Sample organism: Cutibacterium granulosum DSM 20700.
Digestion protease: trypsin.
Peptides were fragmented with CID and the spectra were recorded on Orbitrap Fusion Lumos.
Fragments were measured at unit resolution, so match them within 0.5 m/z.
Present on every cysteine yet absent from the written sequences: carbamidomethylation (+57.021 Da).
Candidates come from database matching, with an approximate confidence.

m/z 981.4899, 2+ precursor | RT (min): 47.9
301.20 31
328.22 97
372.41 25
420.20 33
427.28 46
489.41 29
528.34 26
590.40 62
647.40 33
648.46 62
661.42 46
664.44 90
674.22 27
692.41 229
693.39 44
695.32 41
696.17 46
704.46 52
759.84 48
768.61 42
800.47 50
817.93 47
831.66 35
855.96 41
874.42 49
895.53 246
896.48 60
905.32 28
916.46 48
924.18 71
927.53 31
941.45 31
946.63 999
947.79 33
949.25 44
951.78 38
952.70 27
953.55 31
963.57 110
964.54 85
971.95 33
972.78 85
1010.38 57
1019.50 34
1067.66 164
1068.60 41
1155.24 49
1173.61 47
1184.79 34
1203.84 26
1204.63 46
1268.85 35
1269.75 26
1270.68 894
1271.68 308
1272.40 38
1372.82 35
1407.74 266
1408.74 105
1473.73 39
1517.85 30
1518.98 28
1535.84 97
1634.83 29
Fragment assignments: 489.41 y4, 590.40 y5 +T, 661.42 y6 +A, 895.53 y8 +SF, 1173.61 y10 +YD, 1270.68 y11 +P, 1407.74 y12 +H, 704.46 y12++, 1535.84 y13 +Q, 768.61 y13++, 1634.83 y14 +V, 817.93 y14++, 924.18 y16++ +VL, 328.22 b3 +DVL, 427.28 b4 +V, 692.41 b6 +QH, 1067.66 b9 +PYD, 1372.82 b12 +SFA, 1473.73 b13 +T, 1517.85 y13-H2O, 664.44 a6, 972.78 p-H2O++, 693.39 b6 isotope, 896.48 y8 isotope, 1068.60 b9 isotope, 1271.68 y11 isotope, 1408.74 y12 isotope, 1518.98 y13-H2O isotope
Leading candidate: DVLVQHPYDSFATSVQR
Assignment confidence: 99%
Modified residues: none
Formula: C87H132N24O28
Bond coverage: 10 of 16
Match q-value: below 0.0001
Protein's organism: Cutibacterium granulosum